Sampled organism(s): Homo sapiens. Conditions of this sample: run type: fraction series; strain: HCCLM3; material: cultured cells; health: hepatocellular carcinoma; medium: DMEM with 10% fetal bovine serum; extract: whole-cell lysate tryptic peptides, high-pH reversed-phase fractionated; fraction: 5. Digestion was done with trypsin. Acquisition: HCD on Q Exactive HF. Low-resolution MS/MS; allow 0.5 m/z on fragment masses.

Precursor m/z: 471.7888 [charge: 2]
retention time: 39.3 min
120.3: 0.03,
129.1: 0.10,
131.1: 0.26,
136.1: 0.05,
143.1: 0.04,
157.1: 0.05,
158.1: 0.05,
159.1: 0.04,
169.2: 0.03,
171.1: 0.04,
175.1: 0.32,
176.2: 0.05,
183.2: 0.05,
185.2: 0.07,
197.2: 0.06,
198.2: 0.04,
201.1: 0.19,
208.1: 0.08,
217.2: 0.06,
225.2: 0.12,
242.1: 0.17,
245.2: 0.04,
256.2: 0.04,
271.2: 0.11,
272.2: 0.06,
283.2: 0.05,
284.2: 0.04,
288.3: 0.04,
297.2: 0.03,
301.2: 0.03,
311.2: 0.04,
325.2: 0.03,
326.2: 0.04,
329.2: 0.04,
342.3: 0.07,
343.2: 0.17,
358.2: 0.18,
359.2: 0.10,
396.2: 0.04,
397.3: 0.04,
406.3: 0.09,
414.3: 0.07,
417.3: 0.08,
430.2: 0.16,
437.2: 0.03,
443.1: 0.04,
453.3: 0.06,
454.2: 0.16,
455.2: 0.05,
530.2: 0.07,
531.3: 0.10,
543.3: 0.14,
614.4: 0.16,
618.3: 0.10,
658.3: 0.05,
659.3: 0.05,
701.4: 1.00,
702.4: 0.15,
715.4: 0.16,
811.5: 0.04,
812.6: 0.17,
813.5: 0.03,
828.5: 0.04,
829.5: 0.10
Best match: LQSALAAIR (secure)
PTMs: none; Explained intensity: 47%; Backbone bonds with an ion: 8 of 8; Source protein: Interleukin enhancer-binding factor 2 (ILF2, Q12905); Position in protein: 198-206; Residues the ladder does not order: none
Ion assignments:
* 175.1 = y1
* 288.3 = y2
* 359.2 = y3
* 430.2 = y4
* 543.3 = y5
* 614.4 = y6
* 701.4 = y7
* 829.5 = y8
* 242.1 = b2
* 329.2 = b3
* 157.1 = y1-18
* 158.1 = y1-17
* 271.2 = y2-17
* 811.5 = y8-18
* 406.3 = y8-18^2+
* 225.2 = b2-17
* 311.2 = b3-18
* 301.2 = a3
* 702.4 = y7 13C